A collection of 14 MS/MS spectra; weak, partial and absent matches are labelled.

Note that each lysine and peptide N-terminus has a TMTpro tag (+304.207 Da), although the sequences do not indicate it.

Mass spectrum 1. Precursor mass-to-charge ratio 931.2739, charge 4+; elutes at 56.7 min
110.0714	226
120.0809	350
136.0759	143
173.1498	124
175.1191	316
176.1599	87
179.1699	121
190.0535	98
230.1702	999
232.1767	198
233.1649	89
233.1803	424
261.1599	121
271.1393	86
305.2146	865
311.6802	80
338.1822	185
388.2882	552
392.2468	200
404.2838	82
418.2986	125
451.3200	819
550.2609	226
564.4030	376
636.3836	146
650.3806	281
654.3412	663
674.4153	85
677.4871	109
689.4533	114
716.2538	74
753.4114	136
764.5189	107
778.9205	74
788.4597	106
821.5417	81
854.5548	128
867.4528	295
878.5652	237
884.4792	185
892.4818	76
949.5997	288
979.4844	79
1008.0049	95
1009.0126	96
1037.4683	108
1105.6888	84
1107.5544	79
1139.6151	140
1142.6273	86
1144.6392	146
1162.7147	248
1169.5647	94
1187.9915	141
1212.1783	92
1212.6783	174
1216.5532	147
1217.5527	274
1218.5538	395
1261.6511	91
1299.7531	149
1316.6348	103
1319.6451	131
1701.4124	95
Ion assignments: 451.3200: y(1) +K | 564.4030: y(2) +L | 677.4871: y(3) +I | 764.5189: y(4) +S | 821.5417: y(5) +G | 878.5652: y(6) +G | 949.5997: y(7) +A | 1105.6888: y(9) +GV | 1162.7147: y(10) +G | 854.5548: y(12) 2+ +LK | 1212.1783: y(19) 2+ | 392.2468: b(1) +S | 654.3412: b(3) +FD | 753.4114: b(4) +V | 867.4528: b(5) +N | 1299.7531: b(6) +K | 650.3806: b(6) 2+ | 778.9205: b(9) 2+ +PGC | 1008.0049: b(13) 2+ | 120.0809: immonium F | 305.2146: tag ion | 1212.6783: y(19) 2+ isotope
Possible sequences:
1) SFDVNKPGCEVDDLKGGVAGGSILK (99%)

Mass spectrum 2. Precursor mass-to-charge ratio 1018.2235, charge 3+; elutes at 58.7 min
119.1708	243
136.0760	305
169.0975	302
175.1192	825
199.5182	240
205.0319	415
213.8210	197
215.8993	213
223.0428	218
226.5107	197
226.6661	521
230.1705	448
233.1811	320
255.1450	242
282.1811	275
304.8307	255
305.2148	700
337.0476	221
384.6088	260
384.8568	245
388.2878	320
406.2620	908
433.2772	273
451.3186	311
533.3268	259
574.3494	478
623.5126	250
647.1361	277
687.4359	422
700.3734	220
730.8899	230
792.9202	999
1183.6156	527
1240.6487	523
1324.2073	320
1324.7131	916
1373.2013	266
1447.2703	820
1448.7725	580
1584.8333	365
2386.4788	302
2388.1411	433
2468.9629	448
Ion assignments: 175.1192: y(1) +R | 1240.6487: y(13) | 1584.8333: y(16) +SRT | 792.9202: y(16) 2+ | 1183.6156: y(24) 2+ | 1324.2073: y(27) 2+ +PAI | 406.2620: b(1) +T | 574.3494: b(3) +PA | 687.4359: b(4) +I | 255.1450: y(2)-NH3 | 282.1811: int(PAI) | 305.2148: tag ion | 1324.7131: y(27) 2+ isotope
Possible sequences:
1) TPAIPTAVNLADSRTPAAAAAMNLASPR (60%)
2) other (40%)

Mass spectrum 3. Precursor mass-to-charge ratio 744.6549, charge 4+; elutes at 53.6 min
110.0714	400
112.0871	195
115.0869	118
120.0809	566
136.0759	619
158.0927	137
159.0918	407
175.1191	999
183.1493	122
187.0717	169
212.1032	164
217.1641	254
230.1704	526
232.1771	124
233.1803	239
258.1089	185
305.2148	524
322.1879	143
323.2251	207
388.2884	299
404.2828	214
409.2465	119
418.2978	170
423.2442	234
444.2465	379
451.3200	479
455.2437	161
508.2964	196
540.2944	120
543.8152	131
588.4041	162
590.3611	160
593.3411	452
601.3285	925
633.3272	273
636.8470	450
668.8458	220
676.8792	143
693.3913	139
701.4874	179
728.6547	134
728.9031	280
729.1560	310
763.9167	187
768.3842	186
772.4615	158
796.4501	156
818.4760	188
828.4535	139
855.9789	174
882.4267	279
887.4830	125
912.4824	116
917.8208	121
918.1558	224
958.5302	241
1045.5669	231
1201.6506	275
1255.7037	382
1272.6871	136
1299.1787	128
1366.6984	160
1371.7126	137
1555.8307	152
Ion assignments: 175.1191: y(1) +R | 593.3411: y(5) | 763.9167: y(10) 2+ | 855.9789: y(12) 2+ +AL | 455.2437: b(5) 2+ | 540.2944: b(7) 2+ +VA | 633.3272: b(9) 2+ +AD | 668.8458: b(10) 2+ +A | 158.0927: y(1)-NH3 | 1201.6506: b(9)-CH4SO | 1272.6871: b(10)-CH4SO | 728.6547: precursor-CH4SO 4+ | 258.1089: int(AAD) | 112.0871: immonium R-NH3 | 136.0759: immonium Y | 159.0918: immonium W | 305.2148: tag ion | 728.9031: precursor-CH4SO 4+ isotope | 729.1560: precursor-CH4SO 4+ 2nd isotope
Possible sequences:
1) RM[+15.9949]ATEVAADALGEEWKGYVVR (90%)

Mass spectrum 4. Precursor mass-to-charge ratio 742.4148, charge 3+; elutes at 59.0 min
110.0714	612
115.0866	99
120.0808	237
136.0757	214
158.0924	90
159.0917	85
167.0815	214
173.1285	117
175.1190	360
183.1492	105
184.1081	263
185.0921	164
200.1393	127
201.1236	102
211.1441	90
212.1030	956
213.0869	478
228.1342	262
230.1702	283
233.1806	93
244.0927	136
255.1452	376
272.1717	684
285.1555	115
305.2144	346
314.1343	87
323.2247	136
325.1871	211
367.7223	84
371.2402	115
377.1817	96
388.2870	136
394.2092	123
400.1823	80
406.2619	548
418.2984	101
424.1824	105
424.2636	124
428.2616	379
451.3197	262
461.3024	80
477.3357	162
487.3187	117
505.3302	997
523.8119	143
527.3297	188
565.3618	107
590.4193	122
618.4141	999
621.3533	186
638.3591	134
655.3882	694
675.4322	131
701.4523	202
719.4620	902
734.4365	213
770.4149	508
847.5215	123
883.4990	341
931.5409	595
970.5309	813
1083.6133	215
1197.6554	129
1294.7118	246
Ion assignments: 175.1190: y(1) +R | 272.1717: y(2) +P | 371.2402: y(3) +V | 428.2616: y(4) +G | 527.3297: y(5) +V | 655.3882: y(6) +Q | 770.4149: y(7) +D | 883.4990: y(8) +I | 970.5309: y(9) +S | 1083.6133: y(10) +L | 1197.6554: y(11) +N | 1294.7118: y(12) +P | 406.2619: b(1) +T | 505.3302: b(2) +V | 618.4141: b(3) +I | 719.4620: b(4) +T | 931.5409: b(6) +PD | 158.0924: y(1)-NH3 | 255.1452: y(2)-NH3 | 638.3591: y(6)-NH3 | 487.3187: b(2)-H2O | 701.4523: b(4)-H2O | 477.3357: a(2) | 590.4193: a(3) | 173.1285: int(LS-CO) | 184.1081: int(PN-CO) | 185.0921: int(PD-CO) | 200.1393: int(NL-CO) | 201.1236: int(LS) | 212.1030: int(PN) | 213.0869: int(PD) | 228.1342: int(NL) | 244.0927: int(DQ) | 285.1555: int(QVG) | 314.1343: int(TPD) | 325.1871: int(PNL) | 400.1823: int(DQVG) | 424.1824: int(PDPN) | 305.2144: tag ion
Possible sequences:
1) TVITPDPNLSIDQVGVPR (99%)

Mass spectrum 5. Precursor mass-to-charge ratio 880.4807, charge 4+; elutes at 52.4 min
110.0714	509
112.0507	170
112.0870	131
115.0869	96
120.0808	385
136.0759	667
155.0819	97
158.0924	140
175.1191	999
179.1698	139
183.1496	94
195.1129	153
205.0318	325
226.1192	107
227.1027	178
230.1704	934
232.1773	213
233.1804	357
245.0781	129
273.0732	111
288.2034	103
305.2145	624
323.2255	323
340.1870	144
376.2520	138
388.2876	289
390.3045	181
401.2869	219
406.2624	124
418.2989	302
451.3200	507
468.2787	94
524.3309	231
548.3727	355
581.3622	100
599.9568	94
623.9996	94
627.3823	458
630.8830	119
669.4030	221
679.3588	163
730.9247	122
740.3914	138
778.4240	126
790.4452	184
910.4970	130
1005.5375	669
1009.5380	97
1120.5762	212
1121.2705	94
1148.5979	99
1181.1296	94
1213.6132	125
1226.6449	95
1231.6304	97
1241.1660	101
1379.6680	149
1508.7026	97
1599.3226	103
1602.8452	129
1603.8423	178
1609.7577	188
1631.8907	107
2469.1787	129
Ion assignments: 175.1191: y(1) +R | 288.2034: y(2) +L | 401.2869: y(3) +I | 627.3823: y(5) +PE | 790.4452: y(6) +Y | 1005.5375: y(8) +NT | 1379.6680: y(11) +MQD | 1508.7026: y(12) +E | 1609.7577: y(13) +T | 418.2989: b(1) +L | 581.3622: b(2) +Y | 910.4970: b(15) 3+ | 158.0924: y(1)-NH3 | 730.9247: b(7)-NH3 2+ | 390.3045: a(1) | 340.1870: int(PEI) | 112.0870: immonium R-NH3 | 136.0759: immonium Y | 305.2145: tag ion
Possible sequences:
1) LYTEKAYKTEMQDNTYPEILR (99%)

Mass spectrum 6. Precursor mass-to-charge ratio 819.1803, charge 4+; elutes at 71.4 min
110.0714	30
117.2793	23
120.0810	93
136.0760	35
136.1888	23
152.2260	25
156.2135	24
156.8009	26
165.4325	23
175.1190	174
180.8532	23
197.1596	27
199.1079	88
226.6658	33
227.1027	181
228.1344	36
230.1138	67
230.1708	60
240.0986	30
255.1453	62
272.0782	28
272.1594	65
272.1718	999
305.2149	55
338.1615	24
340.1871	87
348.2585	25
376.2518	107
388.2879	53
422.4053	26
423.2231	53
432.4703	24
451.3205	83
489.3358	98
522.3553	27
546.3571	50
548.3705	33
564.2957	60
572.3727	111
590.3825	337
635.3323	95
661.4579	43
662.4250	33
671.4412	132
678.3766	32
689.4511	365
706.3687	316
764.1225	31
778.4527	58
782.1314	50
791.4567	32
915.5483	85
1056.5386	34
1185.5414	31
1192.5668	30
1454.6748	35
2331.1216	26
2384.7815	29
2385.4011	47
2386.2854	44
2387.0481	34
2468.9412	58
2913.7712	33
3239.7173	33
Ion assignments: 175.1190: y(1) +R | 272.1718: y(2) +P | 376.2518: b(1) +A | 489.3358: b(2) +L | 590.3825: b(3) +T | 689.4511: b(4) +V | 915.5483: b(6) +PE | 255.1453: y(2)-NH3 | 572.3727: b(3)-H2O | 671.4412: b(4)-H2O | 348.2585: a(1) | 661.4579: a(4) | 199.1079: int(PE-CO) | 227.1027: int(PE) | 228.1344: int(QV) | 230.1138: int(TQ) | 340.1871: int(PEL) | 120.0810: immonium F | 305.2149: tag ion
Possible sequences:
1) ALTVPELTQQVFDAKNMM[+15.9949]AACDPR (50%)
2) ALTVPELTQQVFDAKNM[+15.9949]MAACDPR (40%)

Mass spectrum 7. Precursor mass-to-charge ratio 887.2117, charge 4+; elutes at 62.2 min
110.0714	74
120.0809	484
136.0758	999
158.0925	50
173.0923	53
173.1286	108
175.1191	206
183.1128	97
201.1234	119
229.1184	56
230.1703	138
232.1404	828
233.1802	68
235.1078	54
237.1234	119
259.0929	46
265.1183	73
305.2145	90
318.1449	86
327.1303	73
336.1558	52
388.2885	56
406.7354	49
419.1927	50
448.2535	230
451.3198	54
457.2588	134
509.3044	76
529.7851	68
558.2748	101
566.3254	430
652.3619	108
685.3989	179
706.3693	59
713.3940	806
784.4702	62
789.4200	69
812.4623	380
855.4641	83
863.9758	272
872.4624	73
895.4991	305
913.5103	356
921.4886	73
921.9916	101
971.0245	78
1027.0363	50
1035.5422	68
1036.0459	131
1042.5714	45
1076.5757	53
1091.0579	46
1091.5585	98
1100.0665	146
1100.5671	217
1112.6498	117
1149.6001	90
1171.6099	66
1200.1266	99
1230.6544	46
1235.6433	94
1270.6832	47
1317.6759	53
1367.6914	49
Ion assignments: 175.1191: y(1) +R | 232.1404: y(2) +G | 1112.6498: y(7) | 863.9758: y(13) 2+ | 921.4886: y(14) 2+ +D | 971.0245: y(15) 2+ +V | 1035.5422: y(16) 2+ +E | 1100.0665: y(17) 2+ +E | 1149.6001: y(18) 2+ +V | 1200.1266: y(19) 2+ +T | 1235.6433: y(20) 2+ +A | 1367.6914: y(22) 2+ +TY | 509.3044: b(2) +GF | 566.3254: b(3) +G | 713.3940: b(4) +F | 812.4623: b(5) +V | 913.5103: b(6) +T | 1076.5757: b(7) +Y | 158.0925: y(1)-NH3 | 855.4641: y(13)-NH3 2+ | 1027.0363: y(16)-NH3 2+ | 1091.0579: y(17)-H2O 2+ | 1091.5585: y(17)-NH3 2+ | 895.4991: b(6)-H2O | 1230.6544: b(9)-H2O | 685.3989: a(4) | 784.4702: a(5) | 173.0923: int(AT) | 173.1286: int(VT-CO) | 183.1128: int(VT-H2O) | 201.1234: int(VT) | 229.1184: int(VE) | 235.1078: int(YA) | 237.1234: int(TY-CO) | 259.0929: int(EE) | 265.1183: int(TY) | 318.1449: int(TYA-H2O) | 336.1558: int(TYA) | 110.0714: immonium H | 120.0809: immonium F | 136.0758: immonium Y | 305.2145: tag ion | 921.9916: y(14) 2+ isotope | 1036.0459: y(16) 2+ isotope | 1100.5671: y(17) 2+ isotope
Possible sequences:
1) GFGFVTYATVEEVDAAMNARPHKVDGR (99%)

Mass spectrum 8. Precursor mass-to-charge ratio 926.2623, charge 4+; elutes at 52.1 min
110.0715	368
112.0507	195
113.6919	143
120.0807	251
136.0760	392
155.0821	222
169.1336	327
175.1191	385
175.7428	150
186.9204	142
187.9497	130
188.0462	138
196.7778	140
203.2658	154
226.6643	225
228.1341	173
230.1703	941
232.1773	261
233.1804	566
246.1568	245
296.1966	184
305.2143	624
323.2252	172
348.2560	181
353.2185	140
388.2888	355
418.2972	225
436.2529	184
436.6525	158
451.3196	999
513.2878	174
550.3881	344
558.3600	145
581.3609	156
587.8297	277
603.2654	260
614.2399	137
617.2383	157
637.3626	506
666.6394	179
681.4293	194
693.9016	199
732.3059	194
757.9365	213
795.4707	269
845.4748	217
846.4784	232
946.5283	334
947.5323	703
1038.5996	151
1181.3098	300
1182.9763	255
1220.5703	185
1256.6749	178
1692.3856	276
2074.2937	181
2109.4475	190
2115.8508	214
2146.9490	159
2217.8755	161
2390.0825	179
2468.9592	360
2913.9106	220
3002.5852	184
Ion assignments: 451.3196: y(1) +K | 550.3881: y(2) +V | 681.4293: y(3) +M | 795.4707: y(4) +N | 587.8297: b(8) 2+ | 637.3626: b(9) 2+ +V | 693.9016: b(10) 2+ +I | 757.9365: b(11) 2+ +Q | 305.2143: tag ion
Possible sequences:
1) GTGREQQIVIQSSGGLSKDDIENMVK (90%)

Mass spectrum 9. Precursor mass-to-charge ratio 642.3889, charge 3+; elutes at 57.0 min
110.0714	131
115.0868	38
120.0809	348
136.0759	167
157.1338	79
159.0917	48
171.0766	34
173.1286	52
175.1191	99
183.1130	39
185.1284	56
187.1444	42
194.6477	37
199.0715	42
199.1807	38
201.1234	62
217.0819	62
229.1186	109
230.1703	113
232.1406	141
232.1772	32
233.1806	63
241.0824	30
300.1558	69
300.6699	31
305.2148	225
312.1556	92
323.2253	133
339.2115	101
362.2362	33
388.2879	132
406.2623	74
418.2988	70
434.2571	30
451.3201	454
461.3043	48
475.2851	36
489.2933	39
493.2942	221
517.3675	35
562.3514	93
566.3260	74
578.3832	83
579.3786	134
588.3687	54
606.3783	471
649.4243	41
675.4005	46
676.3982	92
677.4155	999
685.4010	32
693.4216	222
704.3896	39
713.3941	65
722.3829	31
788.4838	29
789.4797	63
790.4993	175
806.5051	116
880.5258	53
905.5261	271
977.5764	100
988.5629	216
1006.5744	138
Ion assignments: 451.3201: y(1) +K | 579.3786: y(2) +Q | 693.4216: y(3) +N | 806.5051: y(4) +I | 406.2623: b(1) +T | 493.2942: b(2) +S | 606.3783: b(3) +I | 677.4155: b(4) +A | 790.4993: b(5) +I | 905.5261: b(6) +D | 1006.5744: b(7) +T | 562.3514: y(2)-NH3 | 676.3982: y(3)-NH3 | 789.4797: y(4)-NH3 | 475.2851: b(2)-H2O | 588.3687: b(3)-H2O | 988.5629: b(7)-H2O | 578.3832: a(3) | 649.4243: a(4) | 157.1338: int(IA-CO) | 173.1286: int(SI-CO) | 183.1130: int(SI-H2O) | 185.1284: int(IA) | 199.0715: int(DT-H2O) | 201.1234: int(SI) | 217.0819: int(DT) | 229.1186: int(ID) | 300.1558: int(AID) | 305.2148: tag ion
Possible sequences:
1) TSIAIDTIINQK (99%)

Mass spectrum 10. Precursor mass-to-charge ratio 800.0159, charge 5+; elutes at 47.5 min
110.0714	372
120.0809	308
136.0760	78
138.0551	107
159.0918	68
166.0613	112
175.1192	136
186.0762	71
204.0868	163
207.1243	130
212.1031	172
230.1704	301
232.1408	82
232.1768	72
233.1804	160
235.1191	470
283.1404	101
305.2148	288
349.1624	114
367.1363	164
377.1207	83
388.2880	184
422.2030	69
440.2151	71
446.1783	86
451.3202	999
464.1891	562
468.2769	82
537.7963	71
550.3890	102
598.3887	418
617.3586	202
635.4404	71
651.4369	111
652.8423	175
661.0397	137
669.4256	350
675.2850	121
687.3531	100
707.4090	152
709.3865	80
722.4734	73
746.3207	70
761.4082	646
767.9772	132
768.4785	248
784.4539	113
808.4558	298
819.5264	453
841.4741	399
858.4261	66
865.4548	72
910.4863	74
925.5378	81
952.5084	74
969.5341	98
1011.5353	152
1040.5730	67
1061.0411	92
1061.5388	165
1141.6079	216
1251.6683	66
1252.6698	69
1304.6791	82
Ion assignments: 451.3202: y(1) +K | 598.3887: y(2) +F | 669.4256: y(3) +A | 784.4539: y(4) +D | 841.4741: y(5) +G | 969.5341: y(6) +Q | 1040.5730: y(7) +A | 1251.6683: y(9) +PN | 537.7963: b(6) 2+ | 1304.6791: b(8) +TE | 652.8423: b(8) 2+ | 709.3865: b(9) 2+ +L | 925.5378: b(10) 2+ +K | 617.3586: b(10) 3+ | 661.0397: b(11) 3+ +M | 1141.6079: b(13) 2+ +WD | 761.4082: b(13) 3+ | 952.5084: y(6)-NH3 | 207.1243: int(PH-CO) | 212.1031: int(PN) | 235.1191: int(PH) | 283.1404: int(PNA) | 349.1624: int(PHN) | 367.1363: int(HND) | 464.1891: int(DPHN) | 675.2850: int(PHNDPN) | 865.4548: int(KMWD) | 110.0714: immonium H | 120.0809: immonium F | 159.0918: immonium W | 305.2148: tag ion | 1252.6698: y(9) isotope
Possible sequences:
1) RQQEVETELKMWDPHNDPNAQGDAFK (99%)

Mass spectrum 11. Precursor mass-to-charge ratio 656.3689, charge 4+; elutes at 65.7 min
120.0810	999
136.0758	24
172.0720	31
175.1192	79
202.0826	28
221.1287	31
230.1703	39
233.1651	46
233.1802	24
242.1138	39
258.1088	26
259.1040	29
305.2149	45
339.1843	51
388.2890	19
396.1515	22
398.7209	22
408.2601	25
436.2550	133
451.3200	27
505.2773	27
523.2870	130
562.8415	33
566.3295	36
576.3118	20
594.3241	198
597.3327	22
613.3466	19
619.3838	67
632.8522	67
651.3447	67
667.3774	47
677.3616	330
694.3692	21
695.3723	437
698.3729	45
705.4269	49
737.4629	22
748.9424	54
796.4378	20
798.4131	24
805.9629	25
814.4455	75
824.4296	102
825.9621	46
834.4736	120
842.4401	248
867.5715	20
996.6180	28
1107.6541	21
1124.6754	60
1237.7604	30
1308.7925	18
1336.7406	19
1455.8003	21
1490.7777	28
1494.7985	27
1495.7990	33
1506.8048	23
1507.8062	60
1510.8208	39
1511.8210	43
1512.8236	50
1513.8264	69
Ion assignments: 175.1192: y(1) +R | 867.5715: y(4) +LFK | 996.6180: y(5) +E | 1124.6754: y(6) +Q | 562.8415: y(6) 2+ | 1237.7604: y(7) +I | 619.3838: y(7) 2+ | 1308.7925: y(8) +A | 705.4269: y(9) 2+ +T | 748.9424: y(10) 2+ +S | 805.9629: y(11) 2+ +N | 834.4736: y(12) 2+ +G | 436.2550: b(1) +M | 523.2870: b(2) +S | 594.3241: b(3) +A | 695.3723: b(4) +T | 842.4401: b(5) +F | 737.4629: y(3)-NH3 | 1107.6541: y(6)-NH3 | 825.9621: y(12)-NH3 2+ | 505.2773: b(2)-H2O | 576.3118: b(3)-H2O | 677.3616: b(4)-H2O | 824.4296: b(5)-H2O | 408.2601: a(1) | 566.3295: a(3) | 667.3774: a(4) | 814.4455: a(5) | 172.0720: int(GN) | 202.0826: int(NS) | 258.1088: int(QE) | 259.1040: int(GNS) | 120.0810: immonium F | 305.2149: tag ion
Possible sequences:
1) MSATFIGNSTAIQELFKR (99%)

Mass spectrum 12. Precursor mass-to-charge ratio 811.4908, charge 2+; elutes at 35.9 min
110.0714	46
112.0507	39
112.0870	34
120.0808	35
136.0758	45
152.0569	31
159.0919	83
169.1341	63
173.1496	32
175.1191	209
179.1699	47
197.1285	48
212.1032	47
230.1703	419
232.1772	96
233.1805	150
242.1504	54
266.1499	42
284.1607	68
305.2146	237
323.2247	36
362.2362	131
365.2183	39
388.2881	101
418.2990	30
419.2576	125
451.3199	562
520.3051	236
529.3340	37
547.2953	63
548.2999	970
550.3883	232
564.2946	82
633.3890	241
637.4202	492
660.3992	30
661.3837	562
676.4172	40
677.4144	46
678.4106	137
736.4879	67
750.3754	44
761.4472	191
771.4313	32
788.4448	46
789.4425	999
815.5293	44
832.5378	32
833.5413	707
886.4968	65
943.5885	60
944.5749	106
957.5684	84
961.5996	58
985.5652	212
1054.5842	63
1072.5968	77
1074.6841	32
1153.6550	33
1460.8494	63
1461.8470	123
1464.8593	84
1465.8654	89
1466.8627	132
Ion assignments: 451.3199: y(1) +K | 550.3883: y(2) +V | 637.4202: y(3) +S | 736.4879: y(4) +V | 833.5413: y(5) +P | 961.5996: y(6) +Q | 1074.6841: y(7) +I | 362.2362: b(1) +G | 419.2576: b(2) +G | 548.2999: b(3) +E | 661.3837: b(4) +I | 789.4425: b(5) +Q | 886.4968: b(6) +P | 985.5652: b(7) +V | 1072.5968: b(8) +S | 815.5293: y(5)-H2O | 943.5885: y(6)-H2O | 944.5749: y(6)-NH3 | 529.3340: y(7)-NH3 2+ | 771.4313: b(5)-H2O | 1054.5842: b(8)-H2O | 1153.6550: b(9)-H2O | 520.3051: a(3) | 633.3890: a(4) | 761.4472: a(5) | 957.5684: a(7) | 169.1341: int(PV-CO) | 197.1285: int(PV) | 242.1504: int(IQ) | 266.1499: int(PVS-H2O) | 284.1607: int(PVS) | 305.2146: tag ion
Possible sequences:
1) GGEIQPVSVK (99%)

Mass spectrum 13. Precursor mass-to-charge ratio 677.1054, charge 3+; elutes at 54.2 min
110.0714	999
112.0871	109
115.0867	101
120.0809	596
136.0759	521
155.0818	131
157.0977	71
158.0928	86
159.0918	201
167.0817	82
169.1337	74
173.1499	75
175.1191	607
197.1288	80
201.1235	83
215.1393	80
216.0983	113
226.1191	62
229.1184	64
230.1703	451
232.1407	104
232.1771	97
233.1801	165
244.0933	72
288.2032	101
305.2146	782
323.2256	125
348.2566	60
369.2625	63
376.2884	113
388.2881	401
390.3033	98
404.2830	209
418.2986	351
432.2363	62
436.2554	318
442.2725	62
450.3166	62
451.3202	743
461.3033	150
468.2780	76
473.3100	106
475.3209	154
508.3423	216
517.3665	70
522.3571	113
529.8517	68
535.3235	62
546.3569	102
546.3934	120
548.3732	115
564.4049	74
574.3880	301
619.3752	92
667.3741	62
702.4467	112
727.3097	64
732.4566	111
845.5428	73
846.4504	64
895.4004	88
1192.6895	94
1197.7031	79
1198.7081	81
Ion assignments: 451.3202: y(1) +K | 508.3423: y(2) +G | 404.2830: b(1) +V | 619.3752: b(3) +TN | 732.4566: b(4) +L | 845.5428: b(5) +L | 376.2884: a(1) | 305.2146: tag ion
Possible sequences:
1) VTNLLMLKGK (85%)
2) VTNILMLKGK (5%)

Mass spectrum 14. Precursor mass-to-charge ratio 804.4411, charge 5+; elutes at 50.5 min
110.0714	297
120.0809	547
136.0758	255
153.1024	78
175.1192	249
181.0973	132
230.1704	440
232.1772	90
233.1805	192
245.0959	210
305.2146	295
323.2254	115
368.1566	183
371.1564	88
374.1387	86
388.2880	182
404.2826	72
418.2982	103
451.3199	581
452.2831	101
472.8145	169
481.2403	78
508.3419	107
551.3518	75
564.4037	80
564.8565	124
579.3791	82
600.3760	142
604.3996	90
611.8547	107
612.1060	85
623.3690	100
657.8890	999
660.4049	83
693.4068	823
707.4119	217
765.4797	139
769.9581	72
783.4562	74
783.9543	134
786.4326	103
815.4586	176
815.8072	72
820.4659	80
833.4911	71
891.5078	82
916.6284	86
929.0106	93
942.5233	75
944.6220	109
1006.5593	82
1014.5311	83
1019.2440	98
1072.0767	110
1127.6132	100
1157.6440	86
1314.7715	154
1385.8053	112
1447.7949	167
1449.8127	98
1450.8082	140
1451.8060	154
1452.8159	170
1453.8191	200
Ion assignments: 451.3199: y(1) +K | 564.4037: y(2) +L | 765.4797: y(4) +NS | 1006.5593: y(12) 2+ | 1072.0767: y(13) 2+ +M | 944.6220: b(6) | 472.8145: b(6) 2+ | 564.8565: b(8) 2+ +PS | 600.3760: b(9) 2+ +A | 1314.7715: b(10) +D | 657.8890: b(10) 2+ | 1385.8053: b(11) +A | 693.4068: b(11) 2+ | 815.4586: b(13) 2+ +PM[+15.9949] | 916.6284: a(6) | 245.0959: int(PM[+15.9949]) | 371.1564: int(PSAD) | 110.0714: immonium H | 120.0809: immonium F | 136.0758: immonium Y | 305.2146: tag ion
Possible sequences:
1) RVIISAPSADAPM[+15.9949]FVMGVNHEKYDNSLK (85%)
2) other (15%)

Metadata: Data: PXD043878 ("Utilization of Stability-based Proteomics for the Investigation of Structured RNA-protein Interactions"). Organism: Homo sapiens. Recorded for this sample: strain: LNCaP; material: nuclear lysate. Proteins were digested with trypsin. Fragmentation: HCD; instrument: Orbitrap Exploris 480.